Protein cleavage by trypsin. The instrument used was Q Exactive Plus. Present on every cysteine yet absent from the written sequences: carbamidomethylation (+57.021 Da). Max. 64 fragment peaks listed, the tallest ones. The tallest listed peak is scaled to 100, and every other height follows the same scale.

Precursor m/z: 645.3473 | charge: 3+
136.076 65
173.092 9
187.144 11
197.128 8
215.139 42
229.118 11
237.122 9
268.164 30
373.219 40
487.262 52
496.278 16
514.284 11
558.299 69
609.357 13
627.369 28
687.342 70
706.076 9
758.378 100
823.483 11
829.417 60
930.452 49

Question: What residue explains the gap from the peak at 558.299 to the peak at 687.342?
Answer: That is a gap of 129.043, so it matches glutamate (E) (residue mass 129.043).

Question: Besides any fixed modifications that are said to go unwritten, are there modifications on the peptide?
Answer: No modification to report.

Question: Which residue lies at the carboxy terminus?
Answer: Arginine (R)

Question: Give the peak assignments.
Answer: {"y7": 758.378, "y6": 687.342, "y5": 558.299, "imm. Y": 136.076, "y8": 829.417, "y4": 487.262, "b2": 215.139, "y3": 373.219, "b3-H2O": 268.164, "b6": 627.369, "b5-H2O": 496.278, "b6-H2O": 609.357, "b8-H2O": 823.483, "a2": 187.144, "b5": 514.284, "int ID": 229.118, "int TA": 173.092, "b2-H2O": 197.128}

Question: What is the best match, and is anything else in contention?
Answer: LTAIDLLTYTAAEANPTR [0.99]

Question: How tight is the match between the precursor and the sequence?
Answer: The m/z calculates to 645.3458, so the error is +2.3 ppm.